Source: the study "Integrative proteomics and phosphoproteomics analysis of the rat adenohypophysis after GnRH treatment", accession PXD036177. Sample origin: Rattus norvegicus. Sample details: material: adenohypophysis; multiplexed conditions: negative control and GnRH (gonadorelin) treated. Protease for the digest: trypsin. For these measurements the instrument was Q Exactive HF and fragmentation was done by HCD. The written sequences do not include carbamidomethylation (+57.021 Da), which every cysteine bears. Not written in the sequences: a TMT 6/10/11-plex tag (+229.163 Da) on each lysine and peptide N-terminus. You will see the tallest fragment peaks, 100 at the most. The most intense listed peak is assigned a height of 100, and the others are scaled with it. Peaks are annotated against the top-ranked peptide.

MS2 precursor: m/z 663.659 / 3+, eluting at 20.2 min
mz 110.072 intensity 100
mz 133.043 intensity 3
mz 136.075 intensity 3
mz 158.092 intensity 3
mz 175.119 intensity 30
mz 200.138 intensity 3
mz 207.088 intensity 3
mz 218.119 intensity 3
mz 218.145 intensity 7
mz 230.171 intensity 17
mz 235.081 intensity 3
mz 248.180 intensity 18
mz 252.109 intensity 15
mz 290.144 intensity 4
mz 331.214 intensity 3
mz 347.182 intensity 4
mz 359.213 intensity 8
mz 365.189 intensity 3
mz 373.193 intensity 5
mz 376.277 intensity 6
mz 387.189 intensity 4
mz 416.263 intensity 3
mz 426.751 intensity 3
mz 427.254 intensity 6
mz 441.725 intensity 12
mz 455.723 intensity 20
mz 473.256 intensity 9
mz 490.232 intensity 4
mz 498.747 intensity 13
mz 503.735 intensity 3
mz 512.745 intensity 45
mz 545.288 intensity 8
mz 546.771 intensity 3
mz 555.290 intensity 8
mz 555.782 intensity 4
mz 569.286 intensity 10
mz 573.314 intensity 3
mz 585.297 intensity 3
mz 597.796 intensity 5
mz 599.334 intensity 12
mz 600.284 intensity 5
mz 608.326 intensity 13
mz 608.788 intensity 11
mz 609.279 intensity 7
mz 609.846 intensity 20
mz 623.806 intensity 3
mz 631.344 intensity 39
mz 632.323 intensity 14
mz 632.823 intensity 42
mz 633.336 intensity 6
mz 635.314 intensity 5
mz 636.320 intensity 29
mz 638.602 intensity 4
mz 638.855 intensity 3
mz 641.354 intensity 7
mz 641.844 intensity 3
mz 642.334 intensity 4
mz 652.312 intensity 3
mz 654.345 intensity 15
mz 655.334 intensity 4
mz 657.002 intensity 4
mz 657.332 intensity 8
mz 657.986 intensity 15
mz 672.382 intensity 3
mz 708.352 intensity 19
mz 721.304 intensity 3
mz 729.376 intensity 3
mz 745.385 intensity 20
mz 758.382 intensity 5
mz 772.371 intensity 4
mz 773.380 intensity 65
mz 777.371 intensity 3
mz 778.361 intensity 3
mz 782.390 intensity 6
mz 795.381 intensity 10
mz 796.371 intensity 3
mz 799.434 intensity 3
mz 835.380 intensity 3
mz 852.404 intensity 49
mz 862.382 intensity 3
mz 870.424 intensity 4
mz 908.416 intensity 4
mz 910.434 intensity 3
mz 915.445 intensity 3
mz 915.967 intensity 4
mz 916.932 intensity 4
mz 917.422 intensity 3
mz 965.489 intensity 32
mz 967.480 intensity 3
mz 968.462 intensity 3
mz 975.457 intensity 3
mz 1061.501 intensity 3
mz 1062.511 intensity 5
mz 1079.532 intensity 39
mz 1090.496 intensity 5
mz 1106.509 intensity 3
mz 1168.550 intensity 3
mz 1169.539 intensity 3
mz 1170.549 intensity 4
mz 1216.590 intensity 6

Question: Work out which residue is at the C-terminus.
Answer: Arginine [R].

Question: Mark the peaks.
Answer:
ion	m/z
y1 +R	175.119
y5	708.352
y6 +S	795.381
y7 +G	852.404
y8 +I	965.489
y9 +N	1079.532
y10 +H	1216.590
b1 +E	359.213
b2 +N	473.256
b3 +Y	636.320
b4 +H	773.380
b4^2	387.189
b5 +H	910.434
b5^2	455.723
b6^2 +N	512.745
b7^2 +I	569.286
b8^2 +G	597.796
y1-NH3	158.092
y6-H2O	777.371
y6-NH3	778.361
y7-NH3	835.380
y9-NH3	1062.511
y10-NH3^2	600.284
b6-H2O^2	503.735
a1	331.214
a3	608.326
a4	745.385
precursor-NH3^3	657.986
int. HN	252.109
imm. H	110.072
imm. C(cam)	133.043
imm. Y	136.075
cleaved tag	230.171

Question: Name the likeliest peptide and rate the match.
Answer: ENYHHNIGSPYCLR
Confidence: 99%
Other contenders: none found

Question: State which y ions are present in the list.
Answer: y1, y5, y6, y7, y8, y9 and y10.

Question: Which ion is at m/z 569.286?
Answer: That peak, m/z 569.286, is b7^2: the first 7 residues (ENYHHNI), charge 2+.

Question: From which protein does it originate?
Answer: WD repeat domain 11 (Wdr11, A0A8I6ACB1), residues 72 to 85.

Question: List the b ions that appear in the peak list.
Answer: b1, b2, b3, b4, b5, b6, b7 and b8.